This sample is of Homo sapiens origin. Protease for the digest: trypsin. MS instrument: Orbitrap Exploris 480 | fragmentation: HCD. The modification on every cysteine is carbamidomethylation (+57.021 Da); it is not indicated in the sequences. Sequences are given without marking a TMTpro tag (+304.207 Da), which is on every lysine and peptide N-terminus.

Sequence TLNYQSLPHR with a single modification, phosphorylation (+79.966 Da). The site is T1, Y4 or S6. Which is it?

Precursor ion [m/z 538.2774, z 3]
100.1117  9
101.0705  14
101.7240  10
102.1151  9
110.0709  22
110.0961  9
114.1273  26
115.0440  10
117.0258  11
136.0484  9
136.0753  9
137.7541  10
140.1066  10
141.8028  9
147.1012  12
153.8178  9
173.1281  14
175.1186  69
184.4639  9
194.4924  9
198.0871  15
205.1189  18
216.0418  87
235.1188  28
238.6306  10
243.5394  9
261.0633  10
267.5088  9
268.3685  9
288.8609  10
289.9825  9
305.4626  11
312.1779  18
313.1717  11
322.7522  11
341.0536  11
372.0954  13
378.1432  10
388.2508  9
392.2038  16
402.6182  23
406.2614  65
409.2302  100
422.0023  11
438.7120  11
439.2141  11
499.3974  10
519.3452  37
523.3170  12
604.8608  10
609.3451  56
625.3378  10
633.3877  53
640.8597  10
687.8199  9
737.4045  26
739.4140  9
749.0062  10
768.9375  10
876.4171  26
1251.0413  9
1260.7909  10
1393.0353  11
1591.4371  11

So it is Y4: TLNY[Phospho]QSLPHR. The fragment evidence, y5 at 609.3451, y6 at 737.4045 and b4 at 876.4171, agrees with Y4 but not with S6. b1 at 406.2614, b2 at 519.3452 and b3 at 633.3877 can be matched with the modification on Y4, but not with it on T1.

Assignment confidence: 0.99
What each peak is:
175.1186  y1
312.1779  y2
409.2302  y3
205.1189  y3^2
609.3451  y5
737.4045  y6
406.2614  b1
519.3452  b2
633.3877  b3
876.4171  b4
392.2038  y3-NH3
235.1188  int(PH)
372.0954  int(Y[Phospho]Q)
101.0705  Imm-Q
110.0709  Imm-H
136.0753  Imm-Y
216.0418  Imm-Y(ph)